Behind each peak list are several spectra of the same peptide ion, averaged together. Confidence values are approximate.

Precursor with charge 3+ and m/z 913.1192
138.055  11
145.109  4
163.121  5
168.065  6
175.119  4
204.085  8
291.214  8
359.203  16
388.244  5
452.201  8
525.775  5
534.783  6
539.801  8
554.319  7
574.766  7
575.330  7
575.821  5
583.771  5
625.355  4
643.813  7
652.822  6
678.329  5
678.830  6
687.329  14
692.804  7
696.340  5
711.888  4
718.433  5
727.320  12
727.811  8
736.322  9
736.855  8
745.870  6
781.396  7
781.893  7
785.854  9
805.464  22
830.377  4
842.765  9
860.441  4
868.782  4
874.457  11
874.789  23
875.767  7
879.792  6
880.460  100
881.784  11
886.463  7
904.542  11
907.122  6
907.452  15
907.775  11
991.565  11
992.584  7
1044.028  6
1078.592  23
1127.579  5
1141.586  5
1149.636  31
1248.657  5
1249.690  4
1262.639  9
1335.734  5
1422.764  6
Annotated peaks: 175.119: y1 | 359.203: y3 | 718.433: y5 | 805.464: y6 | 904.542: y7 | 991.565: y8 | 1078.592: y9 | 539.801: y9²⁺ | 1149.636: y10 | 1335.734: y12 | 1422.764: y13 | 711.888: y13²⁺ | 388.244: b2 | 830.377: b15²⁺ | 554.319: b4-H3PO4 | 625.355: b5-H3PO4 | 583.771: b10-H2O²⁺ | 652.822: b12-H3PO4²⁺ | 692.804: b12-H2O²⁺ | 696.340: b13-H3PO4²⁺ | 736.322: b13-H2O²⁺ | 745.870: b14-H3PO4²⁺ | 785.854: b14-H2O²⁺ | 781.396: b15-H3PO4²⁺ | 880.460: precursor-H3PO4³⁺ | 907.122: precursor-H2O³⁺ | 907.452: precursor-NH3³⁺ | 145.109: intact tag | 781.893: b15-H3PO4²⁺+i | 907.775: precursor-NH3³⁺+i | 992.584: y8+i
Putative IDs:
1. [iTRAQ4plex]-RSPS[Phospho]ASSLSSMSSVASSVSSK[iTRAQ4plex]PSR (0.40)
2. [iTRAQ4plex]-RS[Phospho]PSASSLSSMSSVASSVSSK[iTRAQ4plex]PSR (0.15)
3. [iTRAQ4plex]-RSPSAS[Phospho]SLSSMSSVASSVSSK[iTRAQ4plex]PSR (0.15)
4. [iTRAQ4plex]-RSPSASS[Phospho]LSSMSSVASSVSSK[iTRAQ4plex]PSR (0.10)
5. something unlisted (0.20)
From protein: CAP-Gly domain-containing linker protein 1 (Clip1, Q922J3)

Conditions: Sample from Mus musculus. Fragmentation method: HCD.